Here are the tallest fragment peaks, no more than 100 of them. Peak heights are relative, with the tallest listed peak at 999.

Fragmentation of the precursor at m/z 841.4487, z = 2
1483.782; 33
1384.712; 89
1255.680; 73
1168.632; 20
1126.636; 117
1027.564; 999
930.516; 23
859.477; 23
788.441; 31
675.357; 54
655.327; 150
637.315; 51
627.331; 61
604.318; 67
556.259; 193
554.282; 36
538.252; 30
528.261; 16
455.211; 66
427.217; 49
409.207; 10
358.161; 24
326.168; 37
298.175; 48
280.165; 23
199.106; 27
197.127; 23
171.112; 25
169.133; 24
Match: TPVEEVPAAIAPFQGR
Confidence: near certain, 99%
Next best: none in contention
Elemental formula: C76H120N20O23
Error: -0.4 ppm
Cleavages seen: 10 of 15
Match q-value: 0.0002
Source protein: Splicing factor 3B subunit 3 (SF3B3, Q15393)
Species: Homo sapiens
Precursor neutral mass: 1680.883 Da
Marked peaks: 169.13: int PV-28, 171.11: a(2), 197.13: int PV, 199.11: b(2), 280.17: b(3)-18, 298.18: b(3), 326.17: int PVE, 358.16: int VEE, 409.21: b(4)-18, 427.22: b(4), 455.21: int PVEE, 528.26: a(5), 538.25: b(5)-18, 554.28: int PVEEV, 556.26: b(5), 604.32: y(5), 627.33: a(6), 637.32: b(6)-18, 655.33: b(6), 675.36: y(6), 788.44: y(7), 859.48: y(8), 930.52: y(9), 1027.56: y(10), 1126.64: y(11), 1255.68: y(12), 1384.71: y(13), 1483.78: y(14)

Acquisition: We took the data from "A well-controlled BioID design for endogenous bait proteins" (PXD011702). Sample origin: Homo sapiens. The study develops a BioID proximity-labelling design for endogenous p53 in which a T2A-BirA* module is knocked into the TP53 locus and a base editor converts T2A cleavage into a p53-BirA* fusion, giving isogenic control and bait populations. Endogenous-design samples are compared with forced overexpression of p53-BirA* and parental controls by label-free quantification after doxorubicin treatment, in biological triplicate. Recorded for this sample: strain: HCT116; material: cells; treatment: doxorubicin and biotin; dose: doxorubicin 1 µM; biotin 50 µM; time: 24 h; medium: McCoy's 5A with dialyzed FBS; extract: streptavidin enrichment of biotinylated proteins. Protease for the digest: trypsin. The mass spectrometer used for acquisition was Q Exactive. Note that fragments of known charge are reported as if singly charged.